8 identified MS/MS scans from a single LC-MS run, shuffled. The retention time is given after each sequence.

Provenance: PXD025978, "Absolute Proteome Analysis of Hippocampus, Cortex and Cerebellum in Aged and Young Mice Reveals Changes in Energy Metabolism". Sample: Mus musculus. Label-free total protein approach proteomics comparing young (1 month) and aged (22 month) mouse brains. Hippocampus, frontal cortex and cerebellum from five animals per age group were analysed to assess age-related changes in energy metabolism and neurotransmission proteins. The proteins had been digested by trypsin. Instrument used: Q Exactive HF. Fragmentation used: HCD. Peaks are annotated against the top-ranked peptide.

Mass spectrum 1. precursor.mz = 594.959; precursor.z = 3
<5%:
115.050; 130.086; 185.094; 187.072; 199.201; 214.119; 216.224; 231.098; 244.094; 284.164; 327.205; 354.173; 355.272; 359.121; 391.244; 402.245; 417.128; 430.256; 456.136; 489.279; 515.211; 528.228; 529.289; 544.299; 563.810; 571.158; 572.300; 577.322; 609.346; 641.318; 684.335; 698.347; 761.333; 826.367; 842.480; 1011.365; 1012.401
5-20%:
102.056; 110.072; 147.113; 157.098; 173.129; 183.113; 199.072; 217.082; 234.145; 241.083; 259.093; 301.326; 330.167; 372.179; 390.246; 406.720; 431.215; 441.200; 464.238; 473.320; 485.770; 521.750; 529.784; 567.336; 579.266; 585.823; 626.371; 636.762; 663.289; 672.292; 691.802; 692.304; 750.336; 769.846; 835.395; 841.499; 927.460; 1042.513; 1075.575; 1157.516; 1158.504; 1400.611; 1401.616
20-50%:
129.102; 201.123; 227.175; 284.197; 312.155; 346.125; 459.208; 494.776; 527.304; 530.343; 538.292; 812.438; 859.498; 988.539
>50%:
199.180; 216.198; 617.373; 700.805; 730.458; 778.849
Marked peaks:
102.056	immonium E
110.072	immonium H
129.102	y1-H2O
130.086	y1-NH3
147.113	y1
199.180	a2
214.119	int. GVG
227.175	b2
234.145	y2
244.094	int. GGE
284.197	b3
327.205	int. LGVG
359.121	int. GGED
390.246	y3
406.720	y7++
417.128	int. GEDD
464.238	y8++
521.750	y9++
527.304	y4
579.266	y10++
609.346	y5-NH3
626.371	y5
663.289	y12-H2O++
672.292	y12++
691.802	y13-H2O++
692.304	y13-NH3++
700.805	y13++
750.336	y14++
769.846	y15-H2O++
778.849	y15++
812.438	y7
835.395	y16++
927.460	y8
1400.611	y13
1401.616	y13 isotope
Putative peptide: ILGVGGEDDDGEVHRSK, probability 99%
Recorded at 35.1 min

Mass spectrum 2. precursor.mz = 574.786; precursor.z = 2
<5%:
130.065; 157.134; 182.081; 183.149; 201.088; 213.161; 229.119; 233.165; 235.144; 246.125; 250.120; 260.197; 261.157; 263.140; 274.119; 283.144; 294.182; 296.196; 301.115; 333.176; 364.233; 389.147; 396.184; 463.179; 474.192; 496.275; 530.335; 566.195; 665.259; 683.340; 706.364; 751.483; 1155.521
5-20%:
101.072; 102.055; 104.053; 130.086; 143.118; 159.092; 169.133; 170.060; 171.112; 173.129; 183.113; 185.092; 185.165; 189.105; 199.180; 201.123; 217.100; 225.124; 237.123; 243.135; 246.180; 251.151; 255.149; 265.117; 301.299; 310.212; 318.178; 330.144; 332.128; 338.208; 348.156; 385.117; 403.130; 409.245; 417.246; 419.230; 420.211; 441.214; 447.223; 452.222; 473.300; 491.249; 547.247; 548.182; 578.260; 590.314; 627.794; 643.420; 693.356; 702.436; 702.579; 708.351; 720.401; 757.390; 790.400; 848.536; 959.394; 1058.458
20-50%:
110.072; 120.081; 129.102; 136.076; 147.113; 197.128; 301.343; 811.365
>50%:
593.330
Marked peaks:
101.072	immonium Q
129.102	y1-H2O
130.086	y1-NH3
136.076	immonium Y
147.113	y1
197.128	a2
225.124	b2
246.180	y2
310.212	a3
330.144	int. PSY-H2O
332.128	int. ICD
338.208	b3
348.156	int. PSY
403.130	int. CDPS
409.245	y3
441.214	b4
447.223	int. PSYV
463.179	int. DPSY
496.275	y4
593.330	y5
708.351	y6
811.365	y7
Putative peptide: (-17.03)-QLICDPSYVK, probability 99%
Recorded at 90.0 min

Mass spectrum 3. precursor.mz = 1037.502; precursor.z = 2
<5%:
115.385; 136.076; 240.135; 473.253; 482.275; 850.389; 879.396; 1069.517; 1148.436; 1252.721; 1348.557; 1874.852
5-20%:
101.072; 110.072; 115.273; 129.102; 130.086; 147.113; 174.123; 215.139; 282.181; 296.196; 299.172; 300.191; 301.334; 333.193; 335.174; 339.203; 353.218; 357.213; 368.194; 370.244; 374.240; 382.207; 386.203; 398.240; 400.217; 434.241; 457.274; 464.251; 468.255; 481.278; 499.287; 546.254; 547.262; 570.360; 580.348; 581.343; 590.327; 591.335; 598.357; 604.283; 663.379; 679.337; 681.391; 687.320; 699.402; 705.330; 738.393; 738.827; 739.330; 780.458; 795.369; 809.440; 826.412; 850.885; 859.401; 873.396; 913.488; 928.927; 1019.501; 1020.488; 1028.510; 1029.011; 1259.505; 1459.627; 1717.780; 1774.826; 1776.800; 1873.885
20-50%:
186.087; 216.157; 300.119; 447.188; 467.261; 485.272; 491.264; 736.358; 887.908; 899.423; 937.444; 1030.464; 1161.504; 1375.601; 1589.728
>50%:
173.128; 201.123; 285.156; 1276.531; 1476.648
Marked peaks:
101.072	immonium Q
129.102	y1-H2O
130.086	y1-NH3
136.076	immonium Y
147.113	y1
173.128	a2
186.087	int. GQ
201.123	b2
215.139	int. IT
282.181	b3-H2O
285.156	int. VGQ
299.172	int. GQI
300.191	b3
335.174	y3
339.203	b4-H2O
357.213	b4
398.240	int. VGQI
400.217	int. GQIT
447.188	int. TVDM
457.274	a5
467.261	b5-H2O
485.272	b5
570.360	a6
580.348	b6-H2O
598.357	b6
679.337	y6
681.391	b7-H2O
699.402	b7
736.358	y7
738.827	y13++
739.330	y13++ isotope
780.458	b8-H2O
795.369	y14++
850.389	y15-H2O++
850.885	y15-NH3++
859.401	y15++
879.396	y16-NH3++
887.908	y16++
899.423	y8
928.927	y17-NH3++
937.444	y17++
1030.464	y9
1161.504	y10
1259.505	y11-NH3
1276.531	y11
1375.601	y12
1459.627	y13-NH3
1476.648	y13
1589.728	y14
1717.780	y15
1774.826	y16
1873.885	y17
Putative peptide: TVVGQITVDMMYGGMRGMK, probability 99%
Recorded at 93.0 min

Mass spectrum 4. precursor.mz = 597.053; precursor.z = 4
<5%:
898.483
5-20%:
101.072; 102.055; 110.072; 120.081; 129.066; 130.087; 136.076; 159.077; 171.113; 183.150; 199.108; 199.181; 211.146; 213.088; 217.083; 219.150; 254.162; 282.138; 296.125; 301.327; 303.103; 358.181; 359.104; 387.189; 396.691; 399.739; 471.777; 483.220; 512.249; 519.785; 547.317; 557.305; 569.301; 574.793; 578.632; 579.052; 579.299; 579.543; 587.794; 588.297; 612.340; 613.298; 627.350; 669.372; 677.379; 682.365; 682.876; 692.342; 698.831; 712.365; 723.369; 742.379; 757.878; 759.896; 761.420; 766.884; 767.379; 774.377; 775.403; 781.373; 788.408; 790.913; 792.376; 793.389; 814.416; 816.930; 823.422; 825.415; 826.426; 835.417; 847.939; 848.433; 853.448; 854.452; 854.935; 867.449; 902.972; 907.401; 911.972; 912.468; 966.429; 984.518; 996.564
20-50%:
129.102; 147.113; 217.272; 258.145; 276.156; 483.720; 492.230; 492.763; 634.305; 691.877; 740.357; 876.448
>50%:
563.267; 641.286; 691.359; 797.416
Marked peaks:
101.072	int. GA-CO
102.055	immonium E
129.066	int. GA
129.102	y1-H2O
130.087	y1-NH3
147.113	y1
159.077	int. GT
171.113	int. TP-CO
199.108	int. TP
213.088	int. PD
217.083	int. DT
254.162	b2
258.145	y2-H2O
276.156	y2
282.138	y5++
387.189	y3-H2O
396.691	y8++
492.230	y4
512.249	b4
563.267	y5
612.340	b10++
613.298	a5
634.305	y6
641.286	b5
682.365	b12-H2O++
712.365	a6
740.357	b6
757.878	y15-H2O++
766.884	y15++
788.408	b14-H2O++
792.376	y8
797.416	b14++
814.416	y16-H2O++
823.422	y16++
847.939	b15++
848.433	b15++ isotope
853.448	b7
867.449	b16-H2O++
876.448	b16++
902.972	b17-H2O++
907.401	y9
911.972	b17++
912.468	b17++ isotope
Putative peptide: RPEEEVLTLRGTPDTGAASEEK, probability 99%
Recorded at 49.8 min

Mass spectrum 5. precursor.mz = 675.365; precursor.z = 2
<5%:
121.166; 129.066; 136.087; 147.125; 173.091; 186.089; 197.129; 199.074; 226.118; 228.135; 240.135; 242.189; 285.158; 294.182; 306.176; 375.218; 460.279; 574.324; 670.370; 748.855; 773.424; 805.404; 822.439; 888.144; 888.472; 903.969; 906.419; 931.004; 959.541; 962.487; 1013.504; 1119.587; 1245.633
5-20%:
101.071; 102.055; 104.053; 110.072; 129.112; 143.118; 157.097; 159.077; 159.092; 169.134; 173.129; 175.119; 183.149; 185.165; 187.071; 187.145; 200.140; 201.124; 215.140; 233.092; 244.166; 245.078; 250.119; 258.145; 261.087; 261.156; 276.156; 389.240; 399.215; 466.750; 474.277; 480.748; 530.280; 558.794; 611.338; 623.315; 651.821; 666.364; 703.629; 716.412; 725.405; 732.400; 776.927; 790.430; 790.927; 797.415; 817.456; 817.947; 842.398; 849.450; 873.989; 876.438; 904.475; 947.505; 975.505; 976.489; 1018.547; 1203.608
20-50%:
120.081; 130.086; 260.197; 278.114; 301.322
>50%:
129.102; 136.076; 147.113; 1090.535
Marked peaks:
120.081	immonium F
129.102	y1-H2O
129.112	immonium R
130.086	y1-NH3
147.113	y1
159.077	a2
187.071	b2
260.197	y2
375.218	y3
666.364	precursor-H2O++
716.412	b6
773.424	b7
876.438	b8
975.505	b9
1090.535	b10
1203.608	b11
Putative peptide: DALRFLGCVDIK, probability 99%
Looks chimeric with: RAFVHWYVGEGMEEGEFSEAREDMAALEK (5+), giving y2 276.156, y3 389.240, y4 460.279, b5 611.338, b6 797.415, y8 906.419
Recorded at 94.3 min

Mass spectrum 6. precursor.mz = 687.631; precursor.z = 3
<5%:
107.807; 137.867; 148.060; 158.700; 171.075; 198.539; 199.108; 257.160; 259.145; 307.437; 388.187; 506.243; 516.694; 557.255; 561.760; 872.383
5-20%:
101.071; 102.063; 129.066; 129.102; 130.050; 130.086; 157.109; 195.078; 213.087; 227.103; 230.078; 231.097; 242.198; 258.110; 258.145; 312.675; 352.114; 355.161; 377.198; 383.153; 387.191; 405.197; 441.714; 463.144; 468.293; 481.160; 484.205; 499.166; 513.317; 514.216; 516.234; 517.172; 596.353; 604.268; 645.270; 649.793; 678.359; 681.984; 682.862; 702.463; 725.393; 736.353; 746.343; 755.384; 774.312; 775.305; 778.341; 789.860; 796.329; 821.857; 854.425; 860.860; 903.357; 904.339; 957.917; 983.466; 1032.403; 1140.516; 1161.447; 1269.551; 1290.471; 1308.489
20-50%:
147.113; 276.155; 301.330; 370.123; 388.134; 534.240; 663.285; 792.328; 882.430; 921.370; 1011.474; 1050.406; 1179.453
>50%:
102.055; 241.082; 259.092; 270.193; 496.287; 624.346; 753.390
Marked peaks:
101.071	immonium Q
102.055	immonium E
129.102	y1-H2O
130.086	y1-NH3
147.113	y1
199.108	int. PE-CO
227.103	int. PE
231.097	int. EE-CO
241.082	int. EE-H2O
242.198	a2
258.110	int. EQ
258.145	y2-H2O
259.092	int. EE
270.193	b2
276.155	y2
312.675	b5++
355.161	int. PEQ
370.123	int. EEE-H2O
377.198	b6++
387.191	y3-H2O
388.134	int. EEE
405.197	y3
468.293	a4
484.205	int. PEQE
496.287	b4
506.243	b8++
516.234	y4-H2O
534.240	y4
561.760	b9-H2O++
596.353	a5
624.346	b5
645.270	y5-H2O
663.285	y5
725.393	a6
753.390	b6
774.312	y6-H2O
775.305	y6-NH3
792.328	y6
882.430	b7
903.357	y7-H2O
904.339	y7-NH3
921.370	y7
1011.474	b8
1032.403	y8-H2O
1050.406	y8
1140.516	b9
1161.447	y9-H2O
1179.453	y9
1269.551	b10
1308.489	y10
Putative peptide: RLPEQEEEEEEEEEEK, probability 99%
Recorded at 28.1 min

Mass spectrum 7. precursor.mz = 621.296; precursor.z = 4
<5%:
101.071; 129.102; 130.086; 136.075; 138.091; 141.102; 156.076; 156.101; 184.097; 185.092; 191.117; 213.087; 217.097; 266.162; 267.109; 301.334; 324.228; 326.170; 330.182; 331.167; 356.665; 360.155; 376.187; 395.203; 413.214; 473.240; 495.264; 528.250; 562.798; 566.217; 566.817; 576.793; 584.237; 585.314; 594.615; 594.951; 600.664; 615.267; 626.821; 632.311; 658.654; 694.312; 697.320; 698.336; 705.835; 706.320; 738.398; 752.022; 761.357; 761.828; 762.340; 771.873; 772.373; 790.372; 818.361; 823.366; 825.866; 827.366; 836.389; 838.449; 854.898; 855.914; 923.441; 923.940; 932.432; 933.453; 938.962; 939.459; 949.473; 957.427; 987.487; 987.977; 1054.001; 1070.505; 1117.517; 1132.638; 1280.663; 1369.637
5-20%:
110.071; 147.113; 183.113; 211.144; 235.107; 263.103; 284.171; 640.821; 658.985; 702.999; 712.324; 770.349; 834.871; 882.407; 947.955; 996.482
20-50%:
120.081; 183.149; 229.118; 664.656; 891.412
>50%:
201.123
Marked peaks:
101.071	immonium Q
110.071	immonium H
120.081	immonium F
129.102	y1-H2O
130.086	y1-NH3
136.075	immonium Y
147.113	y1
183.149	int. PI-CO
185.092	int. PS
201.123	a2
211.144	int. PI
213.087	int. DP
229.118	b2
235.107	int. FD-CO
263.103	int. FD
266.162	y2-H2O
267.109	int. EH
284.171	y2
324.228	int. PII
326.170	int. DPI
356.665	y6++
360.155	int. FDP
376.187	b3
395.203	y3-H2O
413.214	y3
473.240	int. LFDP
566.217	int. PSDEH
594.615	y15+++
594.951	y15+++ isotope
615.267	y5
632.311	y16+++
664.656	y17+++
694.312	y6-H2O
697.320	y12-NH3++
702.999	y18+++
705.835	y12++
712.324	y6
752.022	y19+++
770.349	y13++
825.866	y14-H2O++
834.871	y14++
882.407	y15-H2O++
891.412	y15++
947.955	y16++
987.977	y17-NH3++
996.482	y17++
1054.001	y18++
Putative peptide: DLFDPIIEERHGGYQPSDEHK, probability 99%
Recorded at 67.1 min

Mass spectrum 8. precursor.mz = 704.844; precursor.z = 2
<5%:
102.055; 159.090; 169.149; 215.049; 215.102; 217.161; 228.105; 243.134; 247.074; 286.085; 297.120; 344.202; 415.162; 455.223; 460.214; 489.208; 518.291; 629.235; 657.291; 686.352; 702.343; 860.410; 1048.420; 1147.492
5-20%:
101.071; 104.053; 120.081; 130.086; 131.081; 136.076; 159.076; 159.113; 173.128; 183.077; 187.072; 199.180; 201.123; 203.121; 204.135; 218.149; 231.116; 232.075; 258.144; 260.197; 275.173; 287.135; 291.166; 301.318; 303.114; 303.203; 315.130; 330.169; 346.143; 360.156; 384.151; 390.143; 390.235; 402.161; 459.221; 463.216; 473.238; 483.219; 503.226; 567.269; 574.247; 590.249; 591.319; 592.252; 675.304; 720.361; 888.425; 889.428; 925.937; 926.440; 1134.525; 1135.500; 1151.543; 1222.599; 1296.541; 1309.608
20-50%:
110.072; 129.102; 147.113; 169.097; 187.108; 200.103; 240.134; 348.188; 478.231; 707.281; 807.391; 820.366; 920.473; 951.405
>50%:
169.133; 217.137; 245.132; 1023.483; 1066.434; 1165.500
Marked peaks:
101.071	immonium Q
102.055	immonium E
104.053	immonium M
129.102	y1-H2O
130.086	y1-NH3
147.113	y1
159.113	a2
169.097	b2-H2O
187.108	b2
201.123	y2-NH3
218.149	y2
240.134	b3-H2O
258.144	b3
287.135	int. SAQ
303.114	int. AQC
390.143	int. SAQC
478.231	y4
489.208	b5
567.269	y10-H2O++
591.319	y5
702.343	y6-H2O
720.361	y6
807.391	y7
920.473	y8
1023.483	y9
1134.525	y10-NH3
1151.543	y10
1309.608	y12
Putative peptide: VSAQCLSEIEMAK, probability 99%
Looks chimeric with: IMVDMLDEDGSGK (2+), giving y2 204.135, b2 245.132, y3 291.166, b3 344.202, y4 348.188, y5 463.216, y6 592.252, y7 707.281, y8 820.366, y9 951.405, y10 1066.434, y11 1165.500, y12 1296.541
Recorded at 71.4 min